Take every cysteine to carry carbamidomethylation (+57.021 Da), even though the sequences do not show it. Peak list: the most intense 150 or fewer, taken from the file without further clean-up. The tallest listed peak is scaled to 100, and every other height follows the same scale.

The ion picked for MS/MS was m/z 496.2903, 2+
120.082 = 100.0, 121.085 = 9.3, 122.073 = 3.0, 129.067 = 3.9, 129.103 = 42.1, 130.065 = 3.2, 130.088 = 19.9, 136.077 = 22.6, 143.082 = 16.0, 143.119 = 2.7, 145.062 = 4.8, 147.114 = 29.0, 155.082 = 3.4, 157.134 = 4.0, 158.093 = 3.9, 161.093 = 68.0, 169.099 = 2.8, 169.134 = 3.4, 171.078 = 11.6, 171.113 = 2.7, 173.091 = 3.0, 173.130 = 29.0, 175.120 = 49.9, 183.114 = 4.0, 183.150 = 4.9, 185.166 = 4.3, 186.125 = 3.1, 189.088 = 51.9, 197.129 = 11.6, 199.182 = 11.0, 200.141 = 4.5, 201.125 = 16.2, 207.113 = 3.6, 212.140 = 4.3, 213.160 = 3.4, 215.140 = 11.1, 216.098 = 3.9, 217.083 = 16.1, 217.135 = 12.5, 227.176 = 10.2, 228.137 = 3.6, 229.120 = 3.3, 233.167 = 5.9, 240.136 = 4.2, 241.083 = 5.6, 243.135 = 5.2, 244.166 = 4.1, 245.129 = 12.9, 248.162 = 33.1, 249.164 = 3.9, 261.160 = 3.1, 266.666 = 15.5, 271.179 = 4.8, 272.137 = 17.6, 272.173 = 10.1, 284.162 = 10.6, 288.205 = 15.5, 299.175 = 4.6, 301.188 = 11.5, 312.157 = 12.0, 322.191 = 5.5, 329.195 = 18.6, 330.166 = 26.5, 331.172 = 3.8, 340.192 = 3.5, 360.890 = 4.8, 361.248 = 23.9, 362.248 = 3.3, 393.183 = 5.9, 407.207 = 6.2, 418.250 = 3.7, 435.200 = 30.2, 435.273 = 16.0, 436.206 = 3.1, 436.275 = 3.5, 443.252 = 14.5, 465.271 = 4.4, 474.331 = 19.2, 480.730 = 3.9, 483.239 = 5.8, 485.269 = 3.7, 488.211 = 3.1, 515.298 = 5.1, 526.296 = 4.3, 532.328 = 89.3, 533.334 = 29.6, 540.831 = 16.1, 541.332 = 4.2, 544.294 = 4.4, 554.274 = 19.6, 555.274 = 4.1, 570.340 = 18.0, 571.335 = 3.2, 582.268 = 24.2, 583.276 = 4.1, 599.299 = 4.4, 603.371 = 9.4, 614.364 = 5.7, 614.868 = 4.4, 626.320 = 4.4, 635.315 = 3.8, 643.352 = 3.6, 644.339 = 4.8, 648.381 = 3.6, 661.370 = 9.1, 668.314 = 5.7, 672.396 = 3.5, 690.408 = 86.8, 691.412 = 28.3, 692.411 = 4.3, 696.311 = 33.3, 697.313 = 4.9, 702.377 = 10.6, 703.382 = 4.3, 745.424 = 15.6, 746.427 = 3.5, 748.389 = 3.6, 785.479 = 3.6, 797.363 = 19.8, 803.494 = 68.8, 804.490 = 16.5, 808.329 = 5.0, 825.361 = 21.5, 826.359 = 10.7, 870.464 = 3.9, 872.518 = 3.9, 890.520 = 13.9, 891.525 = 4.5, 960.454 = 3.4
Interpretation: TSLSEILTK
ID confidence: 0.99
Lower-ranked matches: n/a
Modifications: none
Precursor mass error: +6.4 ppm
Backbone bonds with an ion: 8 of 8
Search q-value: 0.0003
Residues whose order the peaks leave open: none
Matched peaks: y6 = 690.41; y7 = 803.49; a2 = 161.09; b2 = 189.09; y1-H2O = 129.10; y2 = 248.16; y1 = 147.11; y6 iso1 = 691.41; int. LSE = 330.17; y3 = 361.25; y1-NH3 = 130.09; y4 = 474.33; y7 iso1 = 804.49; int. LSEI = 443.25; y8 = 890.52; int. LSE-H2O = 312.16; b2-H2O = 171.08; b3-H2O = 284.16; y5 = 603.37; y8 iso1 = 891.53; y6 iso2 = 692.41; y8-H2O = 872.52; y2 iso1 = 249.16; int. LSE iso1 = 331.17; y7-H2O = 785.48; y6-H2O = 672.40; y3 iso1 = 362.25

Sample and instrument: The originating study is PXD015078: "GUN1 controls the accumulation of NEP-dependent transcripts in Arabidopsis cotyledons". Organism of origin: Arabidopsis thaliana. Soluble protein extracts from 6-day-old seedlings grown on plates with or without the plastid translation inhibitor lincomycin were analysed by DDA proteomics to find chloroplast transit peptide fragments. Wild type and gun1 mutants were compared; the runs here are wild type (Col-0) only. Protease: trypsin. Analysis was carried out on Q Exactive.